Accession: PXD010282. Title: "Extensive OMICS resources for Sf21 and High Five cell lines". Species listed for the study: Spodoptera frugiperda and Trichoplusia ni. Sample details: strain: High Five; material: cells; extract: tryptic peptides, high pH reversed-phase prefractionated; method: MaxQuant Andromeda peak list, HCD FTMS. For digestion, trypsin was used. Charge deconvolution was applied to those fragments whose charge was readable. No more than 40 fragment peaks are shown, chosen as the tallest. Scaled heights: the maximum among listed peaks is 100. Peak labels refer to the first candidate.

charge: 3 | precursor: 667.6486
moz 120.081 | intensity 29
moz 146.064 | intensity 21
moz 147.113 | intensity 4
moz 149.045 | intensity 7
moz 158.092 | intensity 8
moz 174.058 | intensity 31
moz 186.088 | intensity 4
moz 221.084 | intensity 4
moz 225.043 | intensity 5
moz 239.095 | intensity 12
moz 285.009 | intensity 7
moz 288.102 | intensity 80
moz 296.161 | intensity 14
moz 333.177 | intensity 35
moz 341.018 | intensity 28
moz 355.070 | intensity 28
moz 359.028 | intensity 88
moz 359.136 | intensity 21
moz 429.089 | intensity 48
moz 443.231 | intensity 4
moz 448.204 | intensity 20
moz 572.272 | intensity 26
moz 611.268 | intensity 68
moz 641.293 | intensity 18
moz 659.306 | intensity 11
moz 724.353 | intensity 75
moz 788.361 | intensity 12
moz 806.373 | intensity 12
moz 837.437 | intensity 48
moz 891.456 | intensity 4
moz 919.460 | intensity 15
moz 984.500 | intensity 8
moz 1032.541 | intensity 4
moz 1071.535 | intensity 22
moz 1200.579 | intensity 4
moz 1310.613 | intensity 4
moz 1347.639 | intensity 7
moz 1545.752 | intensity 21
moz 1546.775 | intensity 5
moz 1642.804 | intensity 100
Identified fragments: 120.081 = immonium F | 146.064 = a1 | 147.113 = y1 | 158.092 = NA-CO internal | 174.058 = b1 | 186.088 = NA internal | 288.102 = b2 | 296.161 = PPT internal | 333.177 = y3 | 359.136 = b3 | 443.231 = PPTF internal | 448.204 = y4 | 572.272 = PPTFE internal | 611.268 = y5 | 659.306 = PPTFES internal | 724.353 = y6 | 837.437 = y7 | 984.500 = y8 | 1071.535 = y9 | 1200.579 = y10 | 1347.639 = y11 | 1545.752 = y13 | 1642.804 = y14
Top hit: [Acetyl]-MNAPPTFESFLLYDGEK
Estimated confidence: 99%
Other contenders: none
Molecular formula: C92H133N19O29S; Matched intensity: 69%; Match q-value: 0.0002; Protein: DNA-directed RNA polymerase II subunit RPB11 (LOC118266972, A0A2H1WXU7); Taxon: Spodoptera frugiperda; Residues whose order the peaks leave open: P5-T6, G15-E16